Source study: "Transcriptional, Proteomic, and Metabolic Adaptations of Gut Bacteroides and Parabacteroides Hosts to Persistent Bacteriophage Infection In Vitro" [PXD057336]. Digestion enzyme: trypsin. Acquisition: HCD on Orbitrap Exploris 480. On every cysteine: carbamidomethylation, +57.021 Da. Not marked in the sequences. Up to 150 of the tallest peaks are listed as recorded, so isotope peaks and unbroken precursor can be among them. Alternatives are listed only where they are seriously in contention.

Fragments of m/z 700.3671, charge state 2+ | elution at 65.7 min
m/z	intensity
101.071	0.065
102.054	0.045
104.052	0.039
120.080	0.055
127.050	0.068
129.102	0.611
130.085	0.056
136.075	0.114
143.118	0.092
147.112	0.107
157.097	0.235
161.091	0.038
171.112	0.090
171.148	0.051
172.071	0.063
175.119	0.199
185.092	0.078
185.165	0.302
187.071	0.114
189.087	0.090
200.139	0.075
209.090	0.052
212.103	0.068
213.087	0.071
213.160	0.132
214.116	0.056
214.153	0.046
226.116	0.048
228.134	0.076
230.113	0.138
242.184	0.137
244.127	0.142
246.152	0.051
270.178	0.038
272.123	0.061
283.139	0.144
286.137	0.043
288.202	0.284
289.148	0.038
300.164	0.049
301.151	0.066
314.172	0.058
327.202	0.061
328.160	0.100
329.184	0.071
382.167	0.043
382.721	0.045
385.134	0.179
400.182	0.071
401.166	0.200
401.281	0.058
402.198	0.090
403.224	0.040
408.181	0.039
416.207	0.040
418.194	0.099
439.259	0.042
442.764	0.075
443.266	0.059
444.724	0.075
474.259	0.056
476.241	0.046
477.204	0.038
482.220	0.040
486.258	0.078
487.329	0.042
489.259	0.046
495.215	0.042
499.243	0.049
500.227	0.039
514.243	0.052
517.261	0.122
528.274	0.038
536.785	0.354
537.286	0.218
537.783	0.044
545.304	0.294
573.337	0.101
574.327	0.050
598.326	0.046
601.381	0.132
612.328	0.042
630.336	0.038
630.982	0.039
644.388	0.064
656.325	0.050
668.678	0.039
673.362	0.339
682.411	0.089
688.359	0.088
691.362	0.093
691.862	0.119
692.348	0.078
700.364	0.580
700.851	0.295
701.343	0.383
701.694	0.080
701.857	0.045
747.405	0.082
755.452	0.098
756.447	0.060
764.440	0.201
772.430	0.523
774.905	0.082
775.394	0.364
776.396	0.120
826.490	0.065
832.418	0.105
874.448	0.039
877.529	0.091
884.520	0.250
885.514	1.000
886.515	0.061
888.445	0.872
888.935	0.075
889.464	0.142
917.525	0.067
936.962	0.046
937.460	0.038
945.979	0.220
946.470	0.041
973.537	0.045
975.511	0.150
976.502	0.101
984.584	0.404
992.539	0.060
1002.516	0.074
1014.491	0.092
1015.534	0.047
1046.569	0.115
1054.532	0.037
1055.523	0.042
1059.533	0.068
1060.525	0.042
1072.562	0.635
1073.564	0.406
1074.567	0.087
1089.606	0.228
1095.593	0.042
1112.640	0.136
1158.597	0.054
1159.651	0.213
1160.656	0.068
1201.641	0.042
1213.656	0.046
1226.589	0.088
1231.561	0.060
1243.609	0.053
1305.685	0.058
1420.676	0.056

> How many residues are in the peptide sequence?
It has 14 residues.

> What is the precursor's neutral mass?
Subtract 1.00728 from the m/z and multiply the result by 2: 1398.720 Da.

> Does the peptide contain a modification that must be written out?
Modifications to report: none.

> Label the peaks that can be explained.
y1+ +R: 175.119
y2+ +L: 288.202
y3+ +I: 401.281
y5+ +GD: 573.337
y6+ +D: 688.359
y7+ +S: 775.394
y9+ +SL: 975.511
y10+ +P: 1072.562
y10++: 536.785
y12+ +GN: 1243.609
b2+ +GV: 157.097
b3+ +G: 214.116
b4+ +N: 328.160
y10-NH3+: 1055.523
y10-NH3++: 528.274
y12-NH3+: 1226.589
b5-NH3+: 408.181
b6-NH3+: 495.215
a2+: 129.102
a4+: 300.164
parent-H2O++: 691.362
parent++: 700.364
internal-GDI: 286.137
internal-DGDI: 401.166
y10++ isotope: 537.286
y10++ 2nd isotope: 537.783
parent-H2O++ isotope: 691.862
y7+ isotope: 776.396
y10+ isotope: 1073.564
y10+ 2nd isotope: 1074.567

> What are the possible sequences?
GVGNPSLSDGDILR
Estimated probability: 0.90